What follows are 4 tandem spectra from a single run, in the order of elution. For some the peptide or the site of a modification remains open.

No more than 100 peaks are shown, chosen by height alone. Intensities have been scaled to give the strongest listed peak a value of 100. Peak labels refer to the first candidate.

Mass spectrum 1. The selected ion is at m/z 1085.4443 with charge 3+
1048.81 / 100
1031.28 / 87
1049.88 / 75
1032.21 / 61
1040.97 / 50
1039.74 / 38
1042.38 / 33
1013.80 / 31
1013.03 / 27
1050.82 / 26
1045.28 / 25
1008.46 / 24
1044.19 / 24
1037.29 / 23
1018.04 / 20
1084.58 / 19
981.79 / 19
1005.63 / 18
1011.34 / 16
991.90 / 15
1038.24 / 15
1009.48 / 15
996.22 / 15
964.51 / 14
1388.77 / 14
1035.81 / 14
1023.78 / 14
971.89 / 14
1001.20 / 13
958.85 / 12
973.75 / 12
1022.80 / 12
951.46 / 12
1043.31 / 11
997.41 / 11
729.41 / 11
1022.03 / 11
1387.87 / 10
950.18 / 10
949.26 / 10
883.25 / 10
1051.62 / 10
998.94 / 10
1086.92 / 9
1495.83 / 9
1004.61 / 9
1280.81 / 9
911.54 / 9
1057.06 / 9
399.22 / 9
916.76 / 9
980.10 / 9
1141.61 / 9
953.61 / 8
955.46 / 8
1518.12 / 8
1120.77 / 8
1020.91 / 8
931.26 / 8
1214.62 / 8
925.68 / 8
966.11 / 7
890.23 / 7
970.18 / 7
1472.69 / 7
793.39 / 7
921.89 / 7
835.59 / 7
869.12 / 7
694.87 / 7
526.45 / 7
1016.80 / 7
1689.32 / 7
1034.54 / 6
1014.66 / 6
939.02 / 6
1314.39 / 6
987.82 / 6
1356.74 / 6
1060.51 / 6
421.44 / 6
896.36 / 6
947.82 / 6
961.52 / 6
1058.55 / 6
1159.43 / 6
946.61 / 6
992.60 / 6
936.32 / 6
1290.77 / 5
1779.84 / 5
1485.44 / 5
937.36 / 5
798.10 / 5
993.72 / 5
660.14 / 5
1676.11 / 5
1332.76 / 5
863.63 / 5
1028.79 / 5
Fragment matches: none made
Candidate: none found

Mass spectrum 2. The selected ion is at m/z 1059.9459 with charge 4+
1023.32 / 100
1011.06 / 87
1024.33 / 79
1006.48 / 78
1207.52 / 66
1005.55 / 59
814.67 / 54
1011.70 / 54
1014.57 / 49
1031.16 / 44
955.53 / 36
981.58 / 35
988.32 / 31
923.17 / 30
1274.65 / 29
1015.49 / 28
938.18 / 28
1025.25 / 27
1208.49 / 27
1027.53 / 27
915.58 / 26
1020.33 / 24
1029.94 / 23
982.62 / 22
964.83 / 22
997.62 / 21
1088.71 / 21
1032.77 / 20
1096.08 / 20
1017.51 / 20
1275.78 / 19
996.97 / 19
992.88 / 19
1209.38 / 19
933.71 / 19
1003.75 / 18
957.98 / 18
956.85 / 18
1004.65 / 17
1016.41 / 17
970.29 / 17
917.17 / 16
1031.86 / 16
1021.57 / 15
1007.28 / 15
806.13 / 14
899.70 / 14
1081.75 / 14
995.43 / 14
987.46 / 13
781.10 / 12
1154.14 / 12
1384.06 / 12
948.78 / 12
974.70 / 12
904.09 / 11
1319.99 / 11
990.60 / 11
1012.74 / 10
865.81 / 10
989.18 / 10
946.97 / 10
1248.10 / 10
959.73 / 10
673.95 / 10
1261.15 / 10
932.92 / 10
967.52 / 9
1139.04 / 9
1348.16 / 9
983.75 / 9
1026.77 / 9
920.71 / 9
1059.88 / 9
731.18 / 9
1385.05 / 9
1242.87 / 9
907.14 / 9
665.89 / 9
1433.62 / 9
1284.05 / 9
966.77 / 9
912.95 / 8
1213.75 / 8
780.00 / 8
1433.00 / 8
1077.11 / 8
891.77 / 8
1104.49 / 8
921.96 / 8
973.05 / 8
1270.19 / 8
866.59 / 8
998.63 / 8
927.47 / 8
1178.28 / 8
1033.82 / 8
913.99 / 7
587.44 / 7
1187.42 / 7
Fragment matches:
y17++ 1031.16
y26+++ 988.32
b9 915.58
b11++ +EE 587.44
b12 +T 1274.65
b21++ 1088.71
b24-H3PO4++ 1207.52
b34-H3PO4+++ 1187.42
b12 isotope 1275.78
Candidate: TDRVGVEASEETPQTSSSSARPGT[Phospho]PS[Phospho]DHQSQEASQFER picked at isotope +1
Estimated probability: 15%
Other possibilities: TDRVGVEASEETPQ[Deamidated]TSSSSARPGT[Phospho]PS[Phospho]DHQSQEASQFER [10%]; TDRVGVEASEETPQTSSSSARPGT[Phospho]PS[Phospho]DHQSQ[Deamidated]EASQFER [5%]

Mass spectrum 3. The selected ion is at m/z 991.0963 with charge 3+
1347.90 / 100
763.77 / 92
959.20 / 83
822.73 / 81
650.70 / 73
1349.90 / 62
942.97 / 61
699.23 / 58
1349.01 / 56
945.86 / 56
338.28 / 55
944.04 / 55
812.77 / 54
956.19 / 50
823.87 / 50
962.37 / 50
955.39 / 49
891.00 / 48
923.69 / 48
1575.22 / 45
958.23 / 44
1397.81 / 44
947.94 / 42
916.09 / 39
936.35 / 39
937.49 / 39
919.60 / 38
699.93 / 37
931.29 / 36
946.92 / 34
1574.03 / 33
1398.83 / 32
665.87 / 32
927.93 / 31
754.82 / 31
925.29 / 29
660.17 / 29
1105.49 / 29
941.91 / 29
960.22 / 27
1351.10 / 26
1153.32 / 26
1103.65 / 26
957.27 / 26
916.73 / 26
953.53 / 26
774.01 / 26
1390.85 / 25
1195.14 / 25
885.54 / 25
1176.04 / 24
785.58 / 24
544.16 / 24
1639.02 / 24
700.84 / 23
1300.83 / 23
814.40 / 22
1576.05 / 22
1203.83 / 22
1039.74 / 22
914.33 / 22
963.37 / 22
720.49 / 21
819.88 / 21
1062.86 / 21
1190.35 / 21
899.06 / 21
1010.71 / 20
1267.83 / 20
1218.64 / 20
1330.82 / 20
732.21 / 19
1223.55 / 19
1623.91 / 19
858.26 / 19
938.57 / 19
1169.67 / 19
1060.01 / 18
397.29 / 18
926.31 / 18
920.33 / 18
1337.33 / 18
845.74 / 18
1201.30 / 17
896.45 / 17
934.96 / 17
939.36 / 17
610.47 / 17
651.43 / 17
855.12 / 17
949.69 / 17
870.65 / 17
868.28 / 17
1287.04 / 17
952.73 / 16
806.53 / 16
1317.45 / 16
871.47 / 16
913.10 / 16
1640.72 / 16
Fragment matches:
y2 +YR 338.28
y10 1300.83
y11 +P 1397.81
y13 +PE 1623.91
y13++ 812.77
y16++ +GTE 956.19
b6 720.49
b12 1218.64
b13 +E 1347.90
b15 +PE 1574.03
b17++ +PV 885.54
b24++ 1317.45
b13 isotope 1349.01
Candidate: AELSYRGPVSGTEPEPVY[Phospho]SM[Oxidation]EAADYR picked at isotope +1
Estimated probability: 90%
Calculated mass: 2969.2790 Da
Cleavages seen: 8 of 25
Protein match: Src substrate cortactin (CTTN, Q14247)

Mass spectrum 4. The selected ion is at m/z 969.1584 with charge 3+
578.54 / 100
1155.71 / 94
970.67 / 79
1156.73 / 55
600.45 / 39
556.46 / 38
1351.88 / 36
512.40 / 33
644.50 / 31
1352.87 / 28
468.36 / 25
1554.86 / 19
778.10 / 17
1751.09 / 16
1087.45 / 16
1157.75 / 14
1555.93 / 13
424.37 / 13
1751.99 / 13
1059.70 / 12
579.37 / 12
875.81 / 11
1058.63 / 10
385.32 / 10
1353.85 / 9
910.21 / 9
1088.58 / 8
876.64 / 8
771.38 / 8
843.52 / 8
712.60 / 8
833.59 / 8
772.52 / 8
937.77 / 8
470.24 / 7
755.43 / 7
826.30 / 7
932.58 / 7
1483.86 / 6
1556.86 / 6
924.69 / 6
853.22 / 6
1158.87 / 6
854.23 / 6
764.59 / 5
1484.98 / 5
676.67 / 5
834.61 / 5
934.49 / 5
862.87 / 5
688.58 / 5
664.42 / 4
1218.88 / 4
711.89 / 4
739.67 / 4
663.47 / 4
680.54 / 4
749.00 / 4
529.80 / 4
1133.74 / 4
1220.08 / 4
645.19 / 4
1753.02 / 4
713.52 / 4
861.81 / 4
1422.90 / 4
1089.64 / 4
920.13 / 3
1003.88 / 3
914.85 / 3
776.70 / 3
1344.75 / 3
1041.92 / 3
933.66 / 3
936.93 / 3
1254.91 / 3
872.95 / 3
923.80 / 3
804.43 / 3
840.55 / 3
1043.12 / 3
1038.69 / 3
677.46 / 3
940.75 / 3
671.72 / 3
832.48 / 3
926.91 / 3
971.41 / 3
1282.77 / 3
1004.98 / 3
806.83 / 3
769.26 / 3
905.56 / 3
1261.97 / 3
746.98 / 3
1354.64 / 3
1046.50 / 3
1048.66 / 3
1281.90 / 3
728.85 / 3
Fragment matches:
y3 +LPR 385.32
y6 +LYD 776.70
y7 +G 833.59
y9 +PQ 1058.63
y10 +P 1155.71
y10++ 578.54
y11 +V 1254.91
y12 +P 1351.88
y13 +A 1422.90
y17++ 910.21
y22++ 1218.88
b4 470.24
b6 +PI 680.54
b7 +Y 843.52
b9 +DE 1087.45
b13 1483.86
b14 +A 1554.86
b14++ 778.10
b16 +PV 1751.09
b16++ 875.81
b17++ +P 924.69
a9 1059.70
y7 isotope 834.61
b9 isotope 1088.58
y10 isotope 1156.73
y12 isotope 1352.87
b13 isotope 1484.98
b14 isotope 1555.93
b16 isotope 1751.99
Candidate: PKEDPIYDEPEGLAPVPPQGLYDLPR
Estimated probability: 99%
Calculated mass: 2904.4545 Da
Cleavages seen: 12 of 25
Protein match: Docking protein 1 (DOK1, Q99704)
Specificity: one end was not made by the enzyme

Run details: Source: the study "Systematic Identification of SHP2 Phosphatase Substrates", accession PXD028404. Sample organism: Homo sapiens. The study identifies direct substrates of the tyrosine phosphatase SHP2 (PTPN11) by combining three phosphoproteomic experiments in SHP2-knockout HEK293 cells re-expressing wild-type or substrate-trapping (C459S/D425A) SHP2 after EGF stimulation. The experiments are pull-down of the trapping mutant complex, global phosphotyrosine profiling, and an in vitro dephosphorylation assay of vanadate-released trapped substrates. DOK1 pull-downs were used for validation. EGF-stimulated HEK293 cells; tryptic digestion; phosphopeptides enriched by PolyMAC after immunoprecipitation, or by PT66 pY antibody plus PolyMAC for global analysis; LC-MS/MS on LTQ Orbitrap Velos; Proteome Discoverer 2.2. Recorded for this sample: strain: HEK293 SHP2 knockout; material: cells; genotype: wild-type SHP2; treatment: EGF. The peptides result from digestion with trypsin. MS instrument: LTQ Orbitrap Velos | fragmentation: CID. Fragment tolerance: 0.5 m/z.